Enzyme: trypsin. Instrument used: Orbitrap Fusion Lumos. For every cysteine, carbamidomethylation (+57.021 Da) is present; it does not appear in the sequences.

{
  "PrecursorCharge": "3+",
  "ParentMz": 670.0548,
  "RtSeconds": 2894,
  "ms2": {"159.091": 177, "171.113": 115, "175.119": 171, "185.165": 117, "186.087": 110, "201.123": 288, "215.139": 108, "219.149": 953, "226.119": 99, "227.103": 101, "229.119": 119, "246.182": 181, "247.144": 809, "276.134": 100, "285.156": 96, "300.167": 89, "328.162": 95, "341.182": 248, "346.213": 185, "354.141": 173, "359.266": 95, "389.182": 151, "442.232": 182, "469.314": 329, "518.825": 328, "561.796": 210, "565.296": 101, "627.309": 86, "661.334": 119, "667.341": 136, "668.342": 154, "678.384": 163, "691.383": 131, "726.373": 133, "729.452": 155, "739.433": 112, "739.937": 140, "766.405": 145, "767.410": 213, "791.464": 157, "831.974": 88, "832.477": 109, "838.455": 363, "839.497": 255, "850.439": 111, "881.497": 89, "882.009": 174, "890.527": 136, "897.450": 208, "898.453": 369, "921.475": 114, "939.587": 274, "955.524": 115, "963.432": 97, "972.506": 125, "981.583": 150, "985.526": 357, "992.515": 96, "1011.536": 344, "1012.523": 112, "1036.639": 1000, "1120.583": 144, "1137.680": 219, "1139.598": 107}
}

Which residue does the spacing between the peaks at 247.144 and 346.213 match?
The two peaks differ by 99.069; this matches valine (V), residue mass 99.068.

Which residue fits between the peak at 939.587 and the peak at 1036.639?
The distance between the peaks is 97.052, which fits the residue mass of proline (P), 97.053.

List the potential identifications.
VFVANPN(+0.98)KTPPIQEILVK (90%); VFVAN(+0.98)PNKTPPIQEILVK (5%)

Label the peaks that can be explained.
y2: 246.182
y3: 359.266
y6: 729.452
y8: 939.587
y9: 1036.639
y9(2+): 518.825
y10: 1137.680
y13(2+): 739.433
y15(2+): 831.974
y16(2+): 881.497
b2: 247.144
b3: 346.213
b9: 972.506
a2: 219.149
internal-VAN: 285.156
internal-PN(+0.98)K: 341.182
internal-PN(+0.98)KT: 442.232
internal-PPIQE: 565.296
internal-PPIQEI: 678.384
y13(2+) iso1: 739.937
y15(2+) iso1: 832.477

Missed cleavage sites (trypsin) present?
1, C-terminal to K8.

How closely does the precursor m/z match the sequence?
Theoretical m/z 670.0541; mass error +1.0 ppm.